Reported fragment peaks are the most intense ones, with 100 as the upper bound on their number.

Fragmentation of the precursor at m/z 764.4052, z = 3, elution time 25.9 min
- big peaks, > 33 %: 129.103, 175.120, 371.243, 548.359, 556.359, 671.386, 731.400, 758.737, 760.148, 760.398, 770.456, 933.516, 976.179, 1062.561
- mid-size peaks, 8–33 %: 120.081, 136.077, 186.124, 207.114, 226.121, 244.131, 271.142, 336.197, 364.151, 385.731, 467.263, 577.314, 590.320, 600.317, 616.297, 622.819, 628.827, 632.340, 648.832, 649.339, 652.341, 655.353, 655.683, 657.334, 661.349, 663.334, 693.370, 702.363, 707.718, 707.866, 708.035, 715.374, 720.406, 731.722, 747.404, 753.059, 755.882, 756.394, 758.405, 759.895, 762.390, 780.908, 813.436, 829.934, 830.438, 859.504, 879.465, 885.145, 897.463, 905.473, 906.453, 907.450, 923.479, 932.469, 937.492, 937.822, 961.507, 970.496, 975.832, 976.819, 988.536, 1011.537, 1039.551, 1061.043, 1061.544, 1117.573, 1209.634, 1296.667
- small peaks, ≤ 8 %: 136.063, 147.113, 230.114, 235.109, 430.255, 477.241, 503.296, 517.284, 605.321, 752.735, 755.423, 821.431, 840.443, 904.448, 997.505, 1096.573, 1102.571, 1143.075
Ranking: {"VNGVKDREYLEEKVEQSLR": "99%"}
Mods: none
Monoisotopic mass: 2290.1917 Da
Precursor mass error: +0.9 ppm
Share of listed intensity explained: 21%
Cleavages seen: 12 of 18
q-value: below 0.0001
From protein: Phosphate import ATP-binding protein PstB (pstB, Q72D46)
Species: Nitratidesulfovibrio vulgaris
Stretches of unproven order: D6-Y9, L10-E11, Q16-L18
Fragment assignments: y1 175.12, y4 503.30, y5 632.34, y6 731.40, y7 859.50, y7(2+) 430.26, y8 988.54, y14(2+) 897.46, y15(2+) 961.51, y17(2+) 1039.55, y17(3+) 693.37, y18(2+) 1096.57, b3 271.14, b9 1061.54, b11(2+) 652.34, b13(2+) 780.91, b14(2+) 830.44, b14-18(2+) 821.43, a2 186.12, precursor-18(3+) 758.41, precursor-17(3+) 758.74, Y immonium 136.08
Further peaks fit a co-eluting peptide: KDGTVDIFRPDGKTQVSFEYVDGKPVR (4+), giving b2 244.13, y3 371.24, y5 556.36, b6 616.30, y6 671.39, y7 770.46, y8 933.52, y9 1062.56, y10 1209.63, y11 1296.67

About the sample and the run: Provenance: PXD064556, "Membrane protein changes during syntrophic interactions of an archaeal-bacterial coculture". The study covers Nitratidesulfovibrio vulgaris str. Hildenborough and Methanococcus maripaludis S2. Sample details: material: whole cells; medium: CCMA medium, anaerobic, 37 °C; time: stationary phase. Protease for the digest: trypsin. These are HCD spectra acquired on Orbitrap Exploris 480.